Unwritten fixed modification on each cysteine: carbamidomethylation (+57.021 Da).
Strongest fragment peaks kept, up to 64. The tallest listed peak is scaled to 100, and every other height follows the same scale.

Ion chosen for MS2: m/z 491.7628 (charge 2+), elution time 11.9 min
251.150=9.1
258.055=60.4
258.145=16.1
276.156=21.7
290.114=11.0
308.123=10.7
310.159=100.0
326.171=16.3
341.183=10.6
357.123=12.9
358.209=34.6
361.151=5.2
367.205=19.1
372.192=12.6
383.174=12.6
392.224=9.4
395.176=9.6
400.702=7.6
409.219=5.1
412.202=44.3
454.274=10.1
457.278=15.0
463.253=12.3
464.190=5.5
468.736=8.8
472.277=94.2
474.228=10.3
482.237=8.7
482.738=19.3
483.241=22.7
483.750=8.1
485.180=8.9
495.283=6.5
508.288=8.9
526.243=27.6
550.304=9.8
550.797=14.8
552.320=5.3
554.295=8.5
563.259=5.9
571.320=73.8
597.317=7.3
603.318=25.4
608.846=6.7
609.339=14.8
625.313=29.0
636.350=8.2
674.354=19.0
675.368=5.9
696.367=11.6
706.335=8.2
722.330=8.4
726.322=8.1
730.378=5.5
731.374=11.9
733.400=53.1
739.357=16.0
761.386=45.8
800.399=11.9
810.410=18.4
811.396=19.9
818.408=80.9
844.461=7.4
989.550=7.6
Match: GK[Biotin]NVNPK
ID confidence: 0.90
Mods: biotinylation on K2 | Calculated monoisotopic mass: 981.5066 Da | Bond coverage: 5 of 6 | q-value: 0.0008 | Protein: Aspartate--tRNA(Asp/Asn) ligase (aspS, A0A7Y4MUL5) | Precursor neutral mass: 981.511 Da
Labelled peaks:
341.183 → y3-NH3
358.209 → y3
395.176 → b2-NH3
412.202 → b2
457.278 → y4
463.253 → y6++
526.243 → b3
554.295 → y5-NH3
571.320 → y5
597.317 → a4
625.313 → b4
722.330 → b5-NH3
739.357 → b5

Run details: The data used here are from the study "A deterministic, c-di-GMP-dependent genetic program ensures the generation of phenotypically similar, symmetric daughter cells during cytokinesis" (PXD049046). The sample comes from Myxococcus xanthus. Recorded for this sample: material: cells; treatment: biotin 100 µM and cephalexin 35 µg/ml; time: 4 h; medium: 1% CTT liquid medium; extract: streptavidin enrichment of biotinylated proteins, on-bead tryptic digest. For digestion, trypsin was used. Fragmentation: HCD; instrument: Orbitrap Exploris 480.